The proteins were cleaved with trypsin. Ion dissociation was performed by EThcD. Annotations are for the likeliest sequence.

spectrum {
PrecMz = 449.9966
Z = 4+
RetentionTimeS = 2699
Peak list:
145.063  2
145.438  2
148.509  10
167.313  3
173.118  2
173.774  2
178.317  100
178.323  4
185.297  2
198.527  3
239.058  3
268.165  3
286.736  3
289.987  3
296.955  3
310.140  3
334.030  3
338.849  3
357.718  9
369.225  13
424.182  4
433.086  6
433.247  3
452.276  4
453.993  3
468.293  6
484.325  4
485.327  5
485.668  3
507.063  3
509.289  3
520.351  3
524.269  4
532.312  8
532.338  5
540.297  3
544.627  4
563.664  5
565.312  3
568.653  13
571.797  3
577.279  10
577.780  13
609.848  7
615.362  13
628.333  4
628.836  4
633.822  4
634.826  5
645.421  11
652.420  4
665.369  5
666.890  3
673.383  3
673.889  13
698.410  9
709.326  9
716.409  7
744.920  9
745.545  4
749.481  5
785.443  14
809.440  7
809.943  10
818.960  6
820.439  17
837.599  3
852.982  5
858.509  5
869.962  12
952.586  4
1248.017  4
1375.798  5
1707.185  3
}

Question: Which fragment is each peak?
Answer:
c2	310.140
y9^3	369.225
c4	424.182
z4	532.338
c10^2	577.279
c10^2 13C	577.780
z10^2	609.848
c11^2	633.822
z5	645.421
c6	709.326
z12^2	716.409
z13^2	744.920
z14^2	809.440
z14^2 13C	809.943
c14^2	820.439
z8	952.586
z11+H	1375.798

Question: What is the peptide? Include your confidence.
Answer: YEGGREHVAHLLFLR, probability 0.99
Looks chimeric with: VSVFVPPR [z=2] - b4 433.247, y4 468.293, b5 532.312, y5 615.362